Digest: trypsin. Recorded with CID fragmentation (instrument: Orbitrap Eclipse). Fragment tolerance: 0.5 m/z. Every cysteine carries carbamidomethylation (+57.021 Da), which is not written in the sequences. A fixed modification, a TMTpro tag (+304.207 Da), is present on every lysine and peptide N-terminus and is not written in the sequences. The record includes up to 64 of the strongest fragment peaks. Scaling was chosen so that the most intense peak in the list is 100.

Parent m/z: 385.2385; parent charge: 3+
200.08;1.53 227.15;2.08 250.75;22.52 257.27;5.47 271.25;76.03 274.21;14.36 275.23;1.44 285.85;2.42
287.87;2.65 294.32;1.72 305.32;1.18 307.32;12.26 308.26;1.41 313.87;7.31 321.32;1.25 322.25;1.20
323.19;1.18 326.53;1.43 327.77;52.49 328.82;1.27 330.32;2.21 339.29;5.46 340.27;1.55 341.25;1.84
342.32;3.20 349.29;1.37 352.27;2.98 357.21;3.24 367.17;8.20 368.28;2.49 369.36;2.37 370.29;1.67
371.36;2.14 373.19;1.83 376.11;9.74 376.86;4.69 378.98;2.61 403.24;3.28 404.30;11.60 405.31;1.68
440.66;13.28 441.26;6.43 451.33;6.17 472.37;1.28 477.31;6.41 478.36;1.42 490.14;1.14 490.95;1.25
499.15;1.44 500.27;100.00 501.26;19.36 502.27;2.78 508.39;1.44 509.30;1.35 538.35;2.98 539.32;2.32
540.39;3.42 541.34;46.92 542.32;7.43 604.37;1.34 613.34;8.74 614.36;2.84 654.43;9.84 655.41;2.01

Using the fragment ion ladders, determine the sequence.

Neutral precursor mass: 1152.694 Da, from m/z 385.2385 at charge 3+.

y series, C-terminal residue first, counted from water plus a proton (19.018):
y2 274.21: +255.19 = a gap that could be R + V
y3 403.24: +129.03 = E
y4 500.27: +97.03 = P
y5 613.34: +113.07 = L/I
Final y -> MH+: 540.36 = a gap that could be H + V, after taking off the terminal +304.21

Beginning at a proton (1.007), read the b ions from the N-terminus:
b1 404.30: +403.29 = V with the terminal +304.21
b2 541.34: +137.04 = H
b3 654.43: +113.09 = L/I

Putting the steps together: VHLPE<255.19>. This is not a full sequence. Leu and Ile weigh the same, so both are written L.

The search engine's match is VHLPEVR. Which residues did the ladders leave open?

255.19: VR, 255.170 by calculation
Whole peptide: calculated 1152.694 Da, measured 1152.694.

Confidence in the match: almost certain
Peak labels: 274.21 = y2, 403.24 = y3, 500.27 = y4, 250.75 = y4++, 613.34 = y5, 307.32 = y5++, 404.30 = b1, 541.34 = b2, 271.25 = b2++, 654.43 = b3, 327.77 = b3++, 440.66 = b5++, 376.11 = b4++ or y6++, 405.31 = b1 iso1, 501.26 = y4 iso1, 542.32 = b2 iso1, 614.36 = y5 iso1, 655.41 = b3 iso1